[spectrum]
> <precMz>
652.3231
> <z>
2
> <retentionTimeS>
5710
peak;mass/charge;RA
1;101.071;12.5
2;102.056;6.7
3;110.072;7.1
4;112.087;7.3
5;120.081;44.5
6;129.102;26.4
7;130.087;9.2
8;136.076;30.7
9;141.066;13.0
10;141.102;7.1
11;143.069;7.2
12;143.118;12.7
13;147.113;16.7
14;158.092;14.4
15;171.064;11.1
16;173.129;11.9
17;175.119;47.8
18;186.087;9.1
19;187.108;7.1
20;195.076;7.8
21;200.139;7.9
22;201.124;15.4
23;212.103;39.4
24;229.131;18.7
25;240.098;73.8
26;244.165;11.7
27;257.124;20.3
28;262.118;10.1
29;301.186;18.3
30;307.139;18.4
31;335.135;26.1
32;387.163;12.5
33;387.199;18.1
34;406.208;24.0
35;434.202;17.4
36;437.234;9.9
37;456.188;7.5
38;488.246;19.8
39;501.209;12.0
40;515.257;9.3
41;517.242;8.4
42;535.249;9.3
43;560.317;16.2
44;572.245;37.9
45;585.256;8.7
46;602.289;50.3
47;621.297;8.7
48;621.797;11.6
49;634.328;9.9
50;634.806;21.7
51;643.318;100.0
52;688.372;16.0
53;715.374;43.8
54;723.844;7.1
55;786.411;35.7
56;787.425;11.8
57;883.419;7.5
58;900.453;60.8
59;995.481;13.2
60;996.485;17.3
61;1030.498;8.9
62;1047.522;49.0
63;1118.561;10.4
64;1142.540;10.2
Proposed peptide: (+57.02)-QAFNAINTPDR - fair, 70%
Labelled peaks: {"imm(Q)": 101.07, "imm(R-NH3)": 112.09, "imm(F)": 120.08, "a1+": 158.09, "y1+": 175.12, "b1+": 186.09, "a2+": 229.13, "b2-NH3+": 240.10, "b2+": 257.12, "int(FN)": 262.12, "b3-NH3+": 387.16, "y3+": 387.20, "y4+": 488.25, "b4-NH3+": 501.21, "y9-H2O++": 515.26, "b5-NH3+": 572.25, "y5+": 602.29, "p-H2O++": 643.32, "y6+": 715.37, "y7+": 786.41, "y8-NH3+": 883.42, "y8+": 900.45, "b9-H2O+": 996.49, "y9-NH3+": 1030.50, "y9+": 1047.52, "y10+": 1118.56}

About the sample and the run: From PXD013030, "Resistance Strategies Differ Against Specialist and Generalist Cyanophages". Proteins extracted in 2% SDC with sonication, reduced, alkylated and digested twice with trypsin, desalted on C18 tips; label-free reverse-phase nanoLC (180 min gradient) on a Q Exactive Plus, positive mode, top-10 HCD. Recorded for this sample: organism: Synechococcus; treatment: cyanophage infection. Enzyme used for proteolysis: trypsin. Fragmentation technique: HCD.